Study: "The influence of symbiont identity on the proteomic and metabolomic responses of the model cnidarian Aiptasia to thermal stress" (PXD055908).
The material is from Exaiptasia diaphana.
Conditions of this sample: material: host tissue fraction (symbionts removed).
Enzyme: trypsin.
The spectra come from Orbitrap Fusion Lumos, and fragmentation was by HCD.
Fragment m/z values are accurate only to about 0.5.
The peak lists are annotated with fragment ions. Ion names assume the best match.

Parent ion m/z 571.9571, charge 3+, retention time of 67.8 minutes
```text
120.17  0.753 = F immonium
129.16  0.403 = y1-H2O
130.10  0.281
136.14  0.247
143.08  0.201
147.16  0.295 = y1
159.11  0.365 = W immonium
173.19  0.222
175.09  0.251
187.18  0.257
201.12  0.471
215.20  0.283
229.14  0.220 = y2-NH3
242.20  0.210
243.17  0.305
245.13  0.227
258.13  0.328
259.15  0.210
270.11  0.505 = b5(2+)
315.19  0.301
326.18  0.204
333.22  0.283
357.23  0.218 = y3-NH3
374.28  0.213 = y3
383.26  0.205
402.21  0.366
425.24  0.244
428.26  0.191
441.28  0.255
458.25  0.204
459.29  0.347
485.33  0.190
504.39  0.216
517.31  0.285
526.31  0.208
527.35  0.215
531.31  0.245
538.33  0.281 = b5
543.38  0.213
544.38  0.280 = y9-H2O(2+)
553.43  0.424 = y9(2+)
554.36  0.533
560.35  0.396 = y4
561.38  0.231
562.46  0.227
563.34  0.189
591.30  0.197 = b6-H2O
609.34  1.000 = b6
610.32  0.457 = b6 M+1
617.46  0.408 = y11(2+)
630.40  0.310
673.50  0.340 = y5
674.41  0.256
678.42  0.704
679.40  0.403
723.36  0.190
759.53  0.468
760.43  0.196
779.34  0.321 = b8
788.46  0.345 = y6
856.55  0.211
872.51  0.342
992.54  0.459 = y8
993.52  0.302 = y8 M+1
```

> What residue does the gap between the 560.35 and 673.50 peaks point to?
Difference 113.15, in line with leucine or isoleucine (L/I) (residue mass 113.08).

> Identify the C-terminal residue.
That is lysine (K).

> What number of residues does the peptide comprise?
15 residues.

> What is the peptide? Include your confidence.
HDDIGAIGFDLWQVK, 99%

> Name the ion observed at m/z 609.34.
m/z 609.34 is due to b6, that is, the first 6 residues (HDDIGA), charge 1+.

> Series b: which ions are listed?
b5, b6 and b8.